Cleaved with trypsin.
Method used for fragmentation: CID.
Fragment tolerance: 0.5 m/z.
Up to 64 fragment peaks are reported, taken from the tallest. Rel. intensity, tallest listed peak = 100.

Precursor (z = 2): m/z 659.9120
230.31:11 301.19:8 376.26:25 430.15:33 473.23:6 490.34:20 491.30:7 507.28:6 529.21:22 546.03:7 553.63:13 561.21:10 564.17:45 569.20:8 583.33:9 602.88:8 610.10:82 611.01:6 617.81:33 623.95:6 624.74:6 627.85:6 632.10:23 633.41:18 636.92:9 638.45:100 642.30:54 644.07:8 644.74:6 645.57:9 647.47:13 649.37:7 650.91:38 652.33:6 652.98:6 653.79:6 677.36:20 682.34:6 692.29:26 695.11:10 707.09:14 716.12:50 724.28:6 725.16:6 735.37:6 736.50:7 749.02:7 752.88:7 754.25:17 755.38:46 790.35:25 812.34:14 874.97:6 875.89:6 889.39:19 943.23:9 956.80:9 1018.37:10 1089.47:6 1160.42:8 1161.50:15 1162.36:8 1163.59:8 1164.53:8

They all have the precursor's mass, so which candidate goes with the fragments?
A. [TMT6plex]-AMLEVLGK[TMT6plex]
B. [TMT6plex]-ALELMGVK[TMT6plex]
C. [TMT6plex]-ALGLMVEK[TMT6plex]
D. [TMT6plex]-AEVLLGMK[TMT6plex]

D: [TMT6plex]-AEVLLGMK[TMT6plex]. Matching the b and y ions to the spectrum gives 6 for A, 4 for B, 5 for C and 14 for D.

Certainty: very high
Assigned peaks:
b1+	301.19
y1+	376.26
b2+	430.15
y2+	507.28
b3+	529.21
y3+	564.17
b4+	642.30
precursor-H2O++	650.91
y4+	677.36
b5+	755.38
y5+	790.35
b6+	812.34
y6+	889.39